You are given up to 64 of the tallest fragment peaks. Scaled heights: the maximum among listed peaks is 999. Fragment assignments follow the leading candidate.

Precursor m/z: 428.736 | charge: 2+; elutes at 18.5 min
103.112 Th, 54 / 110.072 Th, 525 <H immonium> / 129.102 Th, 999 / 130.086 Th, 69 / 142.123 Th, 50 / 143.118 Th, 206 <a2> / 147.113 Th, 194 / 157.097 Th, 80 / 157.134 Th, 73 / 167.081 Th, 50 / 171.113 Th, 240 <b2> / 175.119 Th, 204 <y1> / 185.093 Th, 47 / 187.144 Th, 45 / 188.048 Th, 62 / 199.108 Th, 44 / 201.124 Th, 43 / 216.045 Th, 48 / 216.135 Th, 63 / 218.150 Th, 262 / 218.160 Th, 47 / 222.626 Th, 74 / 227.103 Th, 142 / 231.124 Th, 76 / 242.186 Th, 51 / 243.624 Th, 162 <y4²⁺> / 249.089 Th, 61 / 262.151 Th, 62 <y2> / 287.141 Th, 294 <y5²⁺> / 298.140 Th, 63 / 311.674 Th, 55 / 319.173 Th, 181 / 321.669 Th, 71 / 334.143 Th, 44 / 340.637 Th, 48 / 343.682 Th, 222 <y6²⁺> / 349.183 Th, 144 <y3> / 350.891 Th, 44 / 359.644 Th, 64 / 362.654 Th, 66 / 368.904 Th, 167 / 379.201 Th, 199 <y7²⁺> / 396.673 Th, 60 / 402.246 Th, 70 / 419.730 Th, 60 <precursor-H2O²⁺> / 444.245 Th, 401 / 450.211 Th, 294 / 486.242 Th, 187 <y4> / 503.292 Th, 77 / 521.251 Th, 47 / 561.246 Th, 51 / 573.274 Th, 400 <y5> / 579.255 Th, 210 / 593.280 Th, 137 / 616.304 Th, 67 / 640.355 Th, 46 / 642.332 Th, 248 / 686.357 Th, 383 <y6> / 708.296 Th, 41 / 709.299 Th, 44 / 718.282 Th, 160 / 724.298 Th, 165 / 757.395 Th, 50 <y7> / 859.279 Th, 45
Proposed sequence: VALSHSSR - 0.99
Mods: none
Formula: C35H61N13O12
Share of listed intensity explained: 37%
Bonds covered: 7 of 7
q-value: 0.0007
Source protein: Neuronal pentraxin receptor (NPTXR, O95502)
Residues: 254-261
Probably co-isolated: M[Oxidation]EEMGSR, charge 2, m/z 428.17; its peaks: y3 319.17, y4 450.21, y5 579.26, y6 708.30

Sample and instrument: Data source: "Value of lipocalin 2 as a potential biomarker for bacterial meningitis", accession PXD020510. Organism: Homo sapiens. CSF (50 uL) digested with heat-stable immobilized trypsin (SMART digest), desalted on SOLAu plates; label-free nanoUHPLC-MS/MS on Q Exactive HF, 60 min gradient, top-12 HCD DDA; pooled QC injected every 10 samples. Sample conditions: material: cerebrospinal fluid. The protease used was trypsin. The experiment used Q Exactive HF as its mass spectrometer.